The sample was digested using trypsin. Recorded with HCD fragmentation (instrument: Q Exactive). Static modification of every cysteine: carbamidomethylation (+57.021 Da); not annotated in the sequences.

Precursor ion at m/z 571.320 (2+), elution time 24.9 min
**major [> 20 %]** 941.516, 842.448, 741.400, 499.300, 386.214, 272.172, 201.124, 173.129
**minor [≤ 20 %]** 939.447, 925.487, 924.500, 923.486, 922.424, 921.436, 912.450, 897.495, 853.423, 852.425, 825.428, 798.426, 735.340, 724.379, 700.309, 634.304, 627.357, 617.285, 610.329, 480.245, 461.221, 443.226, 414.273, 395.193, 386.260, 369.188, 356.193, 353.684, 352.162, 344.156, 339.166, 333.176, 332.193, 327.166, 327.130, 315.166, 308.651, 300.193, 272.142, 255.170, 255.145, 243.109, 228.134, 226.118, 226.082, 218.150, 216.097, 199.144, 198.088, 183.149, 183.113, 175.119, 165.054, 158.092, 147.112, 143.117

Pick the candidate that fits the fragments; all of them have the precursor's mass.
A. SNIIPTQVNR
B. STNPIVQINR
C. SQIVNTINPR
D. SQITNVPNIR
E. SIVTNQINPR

Which one? E, SIVTNQINPR. Matched b and y fragment ions: 2 for A, 1 for B, 5 for C, 3 for D and 10 for E.

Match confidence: 99%
Marked peaks:
175.119 y1+
272.172 y2+
386.214 y3+
499.300 y4+
627.357 y5+
741.400 y6+
842.448 y7+
941.516 y8+
201.124 b2+
300.193 b3+
158.092 y1-NH3+
255.145 y2-NH3+
369.188 y3-NH3+
610.329 y5-NH3+
724.379 y6-NH3+
825.428 y7-NH3+
183.113 b2-H2O+
173.129 a2+
198.088 int(TN-H2O)
216.097 int(TN)
228.134 int(IN)
243.109 int(NQ)
315.166 int(VTN)
344.156 int(TNQ)
356.193 int(NQI)
443.226 int(VTNQ)